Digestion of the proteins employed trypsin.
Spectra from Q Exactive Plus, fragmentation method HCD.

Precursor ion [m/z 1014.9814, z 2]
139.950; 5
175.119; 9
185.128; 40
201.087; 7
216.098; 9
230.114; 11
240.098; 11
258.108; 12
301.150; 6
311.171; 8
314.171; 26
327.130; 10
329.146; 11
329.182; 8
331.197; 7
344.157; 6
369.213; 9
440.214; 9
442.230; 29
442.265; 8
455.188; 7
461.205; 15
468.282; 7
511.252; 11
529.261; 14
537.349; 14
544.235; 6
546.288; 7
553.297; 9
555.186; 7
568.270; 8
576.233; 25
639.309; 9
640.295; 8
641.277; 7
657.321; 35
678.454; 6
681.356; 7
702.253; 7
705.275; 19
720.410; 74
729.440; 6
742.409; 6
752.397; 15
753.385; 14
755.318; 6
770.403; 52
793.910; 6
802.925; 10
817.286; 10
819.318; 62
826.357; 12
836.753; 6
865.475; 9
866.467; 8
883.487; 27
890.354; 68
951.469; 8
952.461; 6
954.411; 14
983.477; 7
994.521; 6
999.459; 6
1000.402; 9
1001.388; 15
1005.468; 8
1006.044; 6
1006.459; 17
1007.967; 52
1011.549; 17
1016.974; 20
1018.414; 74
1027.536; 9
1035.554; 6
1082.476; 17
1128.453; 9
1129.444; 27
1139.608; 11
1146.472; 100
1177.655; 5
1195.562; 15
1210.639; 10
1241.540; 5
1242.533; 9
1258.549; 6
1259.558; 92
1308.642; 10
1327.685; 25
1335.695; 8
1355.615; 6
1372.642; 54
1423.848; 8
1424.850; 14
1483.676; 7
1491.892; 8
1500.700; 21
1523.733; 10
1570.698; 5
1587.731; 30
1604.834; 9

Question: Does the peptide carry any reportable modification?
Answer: Yes, this peptide carries oxidation on M15 and a heavy SILAC label on R17.

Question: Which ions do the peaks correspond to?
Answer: y9 (1146.472), y10 (1259.558), y8 (1018.414), y7 (890.354), y6 (819.318), y11 (1372.642), b7 (770.403), b2 (185.128), b6 (657.321), y13 (1587.731), b4 (442.230), b8 (883.487), y9-NH3 (1129.444), b3 (314.171), y4 (576.233), y12 (1500.700), y5 (705.275), b9 (1011.549), y9-CH4SO (1082.476), p-NH3++ (1006.459), y3 (461.205), y8-NH3 (1001.388), y10-CH4SO (1195.562), b7-H2O (752.397), y8-CH4SO (954.411), b7-NH3 (753.385), b5 (529.261), y7-CH4SO (826.357), EQ internal (258.108), b5-H2O (511.252), EQ-H2O internal (240.098), AEQ internal (329.146), EQ-CO internal (230.114), b10 (1139.608), y11-CH4SO (1308.642), y13-CH4SO (1523.733), b11 (1210.639), b6-H2O (639.309), y10-NH3 (1242.533), y9-H2O (1128.453), y8-H2O (1000.402), QS internal (216.098), b8-H2O (865.475), SQL internal (329.182), SQLL internal (442.265), SQL-H2O internal (311.171), b6-NH3 (640.295), b8-NH3 (866.467), y12-NH3 (1483.676), AE internal (201.087), y5-CH4SO (641.277), b9-NH3 (994.521), QSQ internal (344.157), y11-NH3 (1355.615), y6-CH4SO (755.318), a7 (742.409), y13-NH3 (1570.698), y10-H2O (1241.540)

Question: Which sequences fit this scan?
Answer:
1. IAEQSQLLQQANEDM(ox)ER(+10), 99%

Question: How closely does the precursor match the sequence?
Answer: Theoretical m/z 1014.9802; mass error +1.2 ppm.

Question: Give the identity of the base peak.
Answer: Ion y9 is the peak at m/z 1146.472: the last 9 residues (QQANEDMER), charge 1+.

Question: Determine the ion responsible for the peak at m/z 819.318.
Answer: The ion observed at m/z 819.318 is y6. It represents the last 6 residues (NEDMER), charge 1+.